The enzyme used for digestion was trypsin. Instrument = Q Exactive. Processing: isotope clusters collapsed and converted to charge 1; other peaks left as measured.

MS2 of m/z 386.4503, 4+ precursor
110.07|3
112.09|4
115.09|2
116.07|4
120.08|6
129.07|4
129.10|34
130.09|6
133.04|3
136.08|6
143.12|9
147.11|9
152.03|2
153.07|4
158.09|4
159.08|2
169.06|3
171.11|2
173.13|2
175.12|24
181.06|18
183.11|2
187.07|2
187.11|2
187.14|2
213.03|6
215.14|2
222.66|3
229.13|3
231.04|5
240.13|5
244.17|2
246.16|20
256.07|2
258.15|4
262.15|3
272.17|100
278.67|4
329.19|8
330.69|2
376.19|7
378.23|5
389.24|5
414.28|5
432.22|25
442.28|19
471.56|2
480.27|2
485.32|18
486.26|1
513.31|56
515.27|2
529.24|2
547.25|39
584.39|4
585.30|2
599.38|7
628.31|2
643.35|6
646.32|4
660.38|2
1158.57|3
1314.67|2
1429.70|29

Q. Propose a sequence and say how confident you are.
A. IDREALC(cam)EQRPR - almost certain, 99%

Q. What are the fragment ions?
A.
175.12	y1
272.17	y2
278.67	y4²⁺
229.13	y5³⁺
515.27	y8²⁺
1158.57	y9
1314.67	y10
1429.70	y11
585.30	b5
158.09	y1-NH3
112.09	imm R-NH3
133.04	imm C(cam)